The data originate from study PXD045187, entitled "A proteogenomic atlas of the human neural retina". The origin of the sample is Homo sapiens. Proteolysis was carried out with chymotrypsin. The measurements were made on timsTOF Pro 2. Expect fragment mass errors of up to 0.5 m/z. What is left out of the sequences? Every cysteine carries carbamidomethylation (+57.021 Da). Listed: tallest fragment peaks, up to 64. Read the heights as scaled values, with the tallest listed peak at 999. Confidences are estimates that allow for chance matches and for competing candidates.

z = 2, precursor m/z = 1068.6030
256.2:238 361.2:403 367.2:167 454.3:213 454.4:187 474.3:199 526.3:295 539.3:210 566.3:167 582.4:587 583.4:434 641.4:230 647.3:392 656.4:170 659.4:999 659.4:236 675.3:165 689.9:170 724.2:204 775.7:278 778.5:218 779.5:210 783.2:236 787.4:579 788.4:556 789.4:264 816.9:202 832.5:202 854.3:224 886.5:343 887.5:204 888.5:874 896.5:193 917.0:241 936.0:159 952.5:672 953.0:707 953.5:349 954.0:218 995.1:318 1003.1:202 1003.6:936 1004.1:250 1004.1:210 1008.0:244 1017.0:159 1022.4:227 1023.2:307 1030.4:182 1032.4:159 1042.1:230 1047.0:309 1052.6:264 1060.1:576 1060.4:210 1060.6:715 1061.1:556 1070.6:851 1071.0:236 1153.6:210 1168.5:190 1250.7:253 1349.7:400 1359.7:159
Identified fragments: y3 = 361.2; y4 = 474.3; y6 = 659.4; y7 = 787.4; y8 = 886.5; b4 = 454.3; b5 = 582.4; b7 = 778.5; b12 = 1250.7; b13 = 1349.7; b17++ = 888.5; b18++ = 952.5; y6-H2O = 641.4; b19++ or y19-H2O++ = 1003.1; p-H2O++ = 1060.1; y8 isotope = 887.5
Interpretation: IRLAQPVSGTQVVQGQIQTL
Confidence: 99%
Alternatives: nothing close
Calculated monoisotopic mass: 2135.2063 Da; Precursor mass error: -6.9 ppm; Backbone bonds with an ion: 9 of 19; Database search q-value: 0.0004; Protein match: Nuclear transcription factor Y subunit gamma (NFYC, Q13952); Protein positions: 251-270; Protein's organism: Homo sapiens; Measured neutral mass: 2135.191 Da